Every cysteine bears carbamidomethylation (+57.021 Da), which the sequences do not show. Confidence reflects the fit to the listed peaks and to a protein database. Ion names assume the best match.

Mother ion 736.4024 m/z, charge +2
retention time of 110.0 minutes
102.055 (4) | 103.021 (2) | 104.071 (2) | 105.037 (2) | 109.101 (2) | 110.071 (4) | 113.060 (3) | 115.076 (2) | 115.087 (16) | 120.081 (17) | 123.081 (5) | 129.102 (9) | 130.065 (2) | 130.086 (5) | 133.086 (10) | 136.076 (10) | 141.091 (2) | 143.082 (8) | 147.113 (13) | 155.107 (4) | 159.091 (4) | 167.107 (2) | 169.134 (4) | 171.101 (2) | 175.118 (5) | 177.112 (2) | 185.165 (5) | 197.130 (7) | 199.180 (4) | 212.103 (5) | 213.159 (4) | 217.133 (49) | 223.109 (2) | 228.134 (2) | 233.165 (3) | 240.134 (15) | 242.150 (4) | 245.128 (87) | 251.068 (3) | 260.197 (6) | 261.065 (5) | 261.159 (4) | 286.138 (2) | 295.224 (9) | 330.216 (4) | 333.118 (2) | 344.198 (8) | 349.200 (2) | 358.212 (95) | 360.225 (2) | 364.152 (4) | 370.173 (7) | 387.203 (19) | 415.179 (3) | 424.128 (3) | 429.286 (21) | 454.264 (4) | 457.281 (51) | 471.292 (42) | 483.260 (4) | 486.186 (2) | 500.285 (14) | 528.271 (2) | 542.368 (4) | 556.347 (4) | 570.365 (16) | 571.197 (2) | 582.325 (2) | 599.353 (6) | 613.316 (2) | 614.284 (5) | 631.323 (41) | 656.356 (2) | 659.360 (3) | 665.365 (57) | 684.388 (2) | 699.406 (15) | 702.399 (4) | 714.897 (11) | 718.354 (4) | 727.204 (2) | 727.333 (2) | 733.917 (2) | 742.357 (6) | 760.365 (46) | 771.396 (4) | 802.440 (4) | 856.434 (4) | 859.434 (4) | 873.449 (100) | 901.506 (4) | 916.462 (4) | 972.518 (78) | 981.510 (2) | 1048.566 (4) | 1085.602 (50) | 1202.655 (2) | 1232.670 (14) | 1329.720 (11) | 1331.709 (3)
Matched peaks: 147.113 y1 +K, 260.197 y2 +L, 471.292 y4 +PN, 631.323 y5 +C, 760.365 y6 +E, 873.449 y7 +L, 972.518 y8 +V, 1085.602 y9 +L, 1232.670 y10 +F, 1329.720 y11 +P, 665.365 y11++, 143.082 b1 +(carb)-V, 240.134 b2 +P, 387.203 b3 +F, 500.285 b4 +L, 599.353 b5 +V, 129.102 y1-H2O, 130.086 y1-NH3, 454.264 y4-NH3, 742.357 y6-H2O, 656.356 y11-H2O++, 115.087 a1, 185.165 LV-CO internal, 212.103 PN internal, 213.159 LV internal, 217.133 PF-CO internal, 228.134 NL internal, 233.165 FL-CO internal, 245.128 PF internal, 261.159 FL internal, 358.212 PFL internal, 360.225 FLV internal, 457.281 PFLV internal, 570.365 PFLVL internal, 699.406 PFLVLE internal, 102.055 E immonium, 120.081 F immonium
Assignment: (carb)-VPFLVLECPNLK
Est. probability: 99%
Lower-ranked matches: none close
Mods: carbamylation on the N-terminus
Matched intensity: 79%
From protein: Oligosaccharyltransferase complex subunit OSTC (OSTC, Q9NRP0)
Precursor neutral mass: 1470.790 Da
Order not shown by the fragments: P9-N10

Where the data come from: Derived from Homo sapiens. Conditions of this sample: strain: U2OS; treatment: untreated; time: 0 h; extract: His10-SUMO-2 conjugate purification (denaturing). Digestion was done with trypsin. Fragmentation technique: HCD.